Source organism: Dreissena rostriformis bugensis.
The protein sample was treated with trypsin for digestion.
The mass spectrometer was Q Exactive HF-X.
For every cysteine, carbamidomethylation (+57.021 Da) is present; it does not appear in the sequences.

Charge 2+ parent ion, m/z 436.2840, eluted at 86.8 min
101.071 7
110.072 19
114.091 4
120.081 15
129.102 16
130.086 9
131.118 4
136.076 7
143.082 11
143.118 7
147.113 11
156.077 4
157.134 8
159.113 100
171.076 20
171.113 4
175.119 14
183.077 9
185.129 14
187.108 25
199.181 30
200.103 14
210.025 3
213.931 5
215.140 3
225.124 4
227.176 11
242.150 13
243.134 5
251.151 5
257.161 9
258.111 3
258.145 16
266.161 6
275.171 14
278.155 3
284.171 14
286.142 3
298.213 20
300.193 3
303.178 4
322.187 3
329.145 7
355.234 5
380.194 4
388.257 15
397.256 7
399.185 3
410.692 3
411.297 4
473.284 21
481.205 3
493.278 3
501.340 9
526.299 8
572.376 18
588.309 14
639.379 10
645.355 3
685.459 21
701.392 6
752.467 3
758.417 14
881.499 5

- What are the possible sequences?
  SVLAILQK (0.99)

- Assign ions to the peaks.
  * 101.07 = imm. Q
* 129.10 = y1-18
* 130.09 = y1-17
* 147.11 = y1
* 159.11 = a2
* 187.11 = b2
* 257.16 = y2-18
* 258.15 = y2-17
* 275.17 = y2
* 298.21 = int LAI
* 300.19 = b3
* 355.23 = int ILQ
* 388.26 = y3
* 411.30 = int LAIL
* 501.34 = y4
* 572.38 = y5
* 685.46 = y6